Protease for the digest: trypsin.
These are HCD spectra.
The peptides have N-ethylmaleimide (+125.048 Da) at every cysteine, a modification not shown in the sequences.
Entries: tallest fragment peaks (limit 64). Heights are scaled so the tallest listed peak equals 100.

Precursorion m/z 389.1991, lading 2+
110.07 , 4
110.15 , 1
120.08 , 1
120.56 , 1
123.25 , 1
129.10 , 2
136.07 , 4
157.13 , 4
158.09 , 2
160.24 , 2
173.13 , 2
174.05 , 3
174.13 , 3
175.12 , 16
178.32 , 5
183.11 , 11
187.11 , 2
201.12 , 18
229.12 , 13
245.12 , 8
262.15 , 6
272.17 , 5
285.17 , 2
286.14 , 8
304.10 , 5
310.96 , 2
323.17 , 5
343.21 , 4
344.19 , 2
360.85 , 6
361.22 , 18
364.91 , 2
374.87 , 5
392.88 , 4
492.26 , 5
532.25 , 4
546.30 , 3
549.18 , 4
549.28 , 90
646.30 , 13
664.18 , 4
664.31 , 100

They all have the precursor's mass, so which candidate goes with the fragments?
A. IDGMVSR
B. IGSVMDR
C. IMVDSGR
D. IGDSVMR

Best fit: A
b and y ions matched to peaks: 8 for A, 2 for B, 3 for C and 4 for D.

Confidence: 99%
Annotated peaks:
y1 +R: 175.12
y2 +S: 262.15
y3 +V: 361.22
y4 +M: 492.26
y5 +G: 549.28
y6 +D: 664.31
b2 +ID: 229.12
b3 +G: 286.14
y1-NH3: 158.09
y2-NH3: 245.12
y3-H2O: 343.21
y3-NH3: 344.19
y5-NH3: 532.25
y6-H2O: 646.30
a2: 201.12
internal VS: 187.11
internal DGM: 304.10